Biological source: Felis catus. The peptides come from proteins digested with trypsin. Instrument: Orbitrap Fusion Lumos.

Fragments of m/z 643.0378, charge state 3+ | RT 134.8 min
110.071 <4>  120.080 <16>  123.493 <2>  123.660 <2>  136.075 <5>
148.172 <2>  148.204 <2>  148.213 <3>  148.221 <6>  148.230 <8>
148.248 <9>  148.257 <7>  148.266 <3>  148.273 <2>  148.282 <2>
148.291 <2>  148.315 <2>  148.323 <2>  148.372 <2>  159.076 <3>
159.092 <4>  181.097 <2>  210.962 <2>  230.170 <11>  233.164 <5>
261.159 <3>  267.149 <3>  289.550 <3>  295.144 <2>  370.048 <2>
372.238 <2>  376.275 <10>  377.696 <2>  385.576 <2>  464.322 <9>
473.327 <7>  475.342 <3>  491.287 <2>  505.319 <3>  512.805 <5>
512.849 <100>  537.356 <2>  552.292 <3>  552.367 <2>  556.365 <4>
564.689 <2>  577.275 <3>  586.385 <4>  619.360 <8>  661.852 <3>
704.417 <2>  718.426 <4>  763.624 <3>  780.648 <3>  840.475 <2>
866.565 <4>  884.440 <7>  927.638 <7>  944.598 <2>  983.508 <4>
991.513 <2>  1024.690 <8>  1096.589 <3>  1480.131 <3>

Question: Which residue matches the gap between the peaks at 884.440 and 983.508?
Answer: The interval measures 99.068 and matches valine (V), residue mass 99.068.

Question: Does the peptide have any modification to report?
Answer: Yes, the peptide carries a TMT 6/10/11-plex tag on K15.

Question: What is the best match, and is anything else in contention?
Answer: HGLPFFGQVLLVNEK[TMT6plex]
Reliability: confident

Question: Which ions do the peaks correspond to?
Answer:
immonium H	110.071
immonium F	120.080
intact tag	230.170
y1	376.275
y2	505.319
b5	552.292
y3	619.360
y4	718.426
b8	884.440
y6	944.598
b9	983.508
b10	1096.589

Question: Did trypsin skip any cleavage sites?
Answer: None present.

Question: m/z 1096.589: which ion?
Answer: m/z 1096.589 is due to b10, that is, the first 10 residues (HGLPFFGQVL), charge 1+.